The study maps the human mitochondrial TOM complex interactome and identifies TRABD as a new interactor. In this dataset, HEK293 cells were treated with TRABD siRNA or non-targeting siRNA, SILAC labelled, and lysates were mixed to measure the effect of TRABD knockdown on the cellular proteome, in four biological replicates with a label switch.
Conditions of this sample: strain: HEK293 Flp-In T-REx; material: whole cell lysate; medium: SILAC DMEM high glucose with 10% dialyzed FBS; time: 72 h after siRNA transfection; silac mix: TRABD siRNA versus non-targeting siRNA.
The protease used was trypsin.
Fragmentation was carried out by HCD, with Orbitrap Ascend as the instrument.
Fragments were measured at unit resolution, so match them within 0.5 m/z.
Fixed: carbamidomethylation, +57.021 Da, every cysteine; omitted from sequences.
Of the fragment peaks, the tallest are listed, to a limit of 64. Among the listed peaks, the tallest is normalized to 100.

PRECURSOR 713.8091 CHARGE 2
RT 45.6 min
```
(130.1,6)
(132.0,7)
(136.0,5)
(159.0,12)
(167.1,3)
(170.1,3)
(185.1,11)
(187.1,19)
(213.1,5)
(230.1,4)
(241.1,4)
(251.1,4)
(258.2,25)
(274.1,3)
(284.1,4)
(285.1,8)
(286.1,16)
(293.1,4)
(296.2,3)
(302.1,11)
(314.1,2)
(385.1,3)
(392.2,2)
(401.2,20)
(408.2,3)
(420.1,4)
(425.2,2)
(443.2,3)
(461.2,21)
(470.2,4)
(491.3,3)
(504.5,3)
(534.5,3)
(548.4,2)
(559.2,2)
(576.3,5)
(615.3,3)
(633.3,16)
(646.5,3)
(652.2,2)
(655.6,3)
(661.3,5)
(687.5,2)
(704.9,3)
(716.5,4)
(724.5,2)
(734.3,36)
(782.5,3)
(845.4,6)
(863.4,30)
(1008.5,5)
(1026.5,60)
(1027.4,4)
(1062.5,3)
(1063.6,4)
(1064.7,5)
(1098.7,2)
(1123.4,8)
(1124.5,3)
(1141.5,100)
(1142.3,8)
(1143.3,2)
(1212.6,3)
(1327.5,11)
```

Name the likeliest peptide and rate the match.
VWDYETGDFER[Label:13C(6)15N(4)] [99%]

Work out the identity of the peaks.
185.1 -> y1+, 314.1 -> y2+, 461.2 -> y3+, 576.3 -> y4+, 633.3 -> y5+, 734.3 -> y6+, 863.4 -> y7+, 1026.5 -> y8+, 1141.5 -> y9+, 1327.5 -> y10+, 286.1 -> b2+, 401.2 -> b3+, 167.1 -> y1-H2O+, 296.2 -> y2-H2O+, 443.2 -> y3-H2O+, 559.2 -> y4-NH3+, 615.3 -> y5-H2O+, 845.4 -> y7-H2O+, 1008.5 -> y8-H2O+, 1123.4 -> y9-H2O+, 258.2 -> a2+, 704.9 -> parent-H2O++, 136.0 -> imm(Y), 159.0 -> imm(W), 1027.4 -> y8+ M+1, 1142.3 -> y9+ M+1

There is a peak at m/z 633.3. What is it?
For m/z 633.3, the assignment is y5+: the last 5 residues (GDFER), charge 1+.

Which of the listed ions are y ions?
y1, y2, y3, y4, y5, y6, y7, y8, y9 and y10.